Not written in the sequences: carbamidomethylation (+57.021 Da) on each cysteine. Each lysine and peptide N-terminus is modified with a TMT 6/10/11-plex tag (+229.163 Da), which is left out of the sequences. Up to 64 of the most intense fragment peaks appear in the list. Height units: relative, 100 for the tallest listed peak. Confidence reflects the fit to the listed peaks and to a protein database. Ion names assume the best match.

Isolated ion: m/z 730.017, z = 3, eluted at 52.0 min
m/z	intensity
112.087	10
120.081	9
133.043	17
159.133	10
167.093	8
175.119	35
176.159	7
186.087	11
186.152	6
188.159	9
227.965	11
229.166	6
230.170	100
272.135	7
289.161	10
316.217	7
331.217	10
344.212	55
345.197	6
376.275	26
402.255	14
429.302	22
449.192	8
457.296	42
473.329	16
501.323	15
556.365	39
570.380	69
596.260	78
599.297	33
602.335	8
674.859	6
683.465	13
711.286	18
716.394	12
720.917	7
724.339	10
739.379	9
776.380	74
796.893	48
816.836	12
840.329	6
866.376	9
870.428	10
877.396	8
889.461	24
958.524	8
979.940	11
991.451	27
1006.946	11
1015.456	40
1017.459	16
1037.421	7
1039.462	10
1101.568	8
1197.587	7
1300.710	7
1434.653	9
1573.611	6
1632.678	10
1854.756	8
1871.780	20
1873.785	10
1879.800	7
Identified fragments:
| m/z | ion |
|---|---|
| 175.119 | y1 |
| 289.161 | y2 |
| 449.192 | y3 |
| 596.260 | y4 |
| 711.286 | y5 |
| 840.329 | y6 |
| 1197.587 | y7 |
| 599.297 | y7²⁺ |
| 1632.678 | y10 |
| 816.836 | y10²⁺ |
| 866.376 | y11²⁺ |
| 344.212 | b1 |
| 457.296 | b2 |
| 556.365 | b3 |
| 716.394 | b4 |
| 991.451 | b6 |
| 674.859 | b7²⁺ |
| 739.379 | b8²⁺ |
| 796.893 | b9²⁺ |
| 870.428 | b10²⁺ |
| 272.135 | y2-NH3 |
| 316.217 | a1 |
| 429.302 | a2 |
| 724.339 | precursor-NH3³⁺ |
| 602.335 | internal DKE |
| 112.087 | immonium R-NH3 |
| 120.081 | immonium F |
| 133.043 | immonium C(cam) |
| 230.170 | cleaved tag |
Shortlist:
- NIVCCDKEDFCNR | 99%
Elemental formula: C84[13C]8H148N24[15N]2O29S3 | Theoretical neutral mass: 2187.0277 Da | Neutral mass: 2187.029 Da | Order taken from the database: C5-D6

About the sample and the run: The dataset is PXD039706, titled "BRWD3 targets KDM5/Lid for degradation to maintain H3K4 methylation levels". The sample material stems from Drosophila melanogaster. Sample conditions: material: embryos; time: 18-24 h after egg laying; extract: anti-HA immunoprecipitation; mixed conditions: BRWD3-HA IP and Oregon-R control IP, 3 replicates each. Proteins were subjected to digestion with trypsin. Spectra from Orbitrap Fusion, fragmentation method HCD.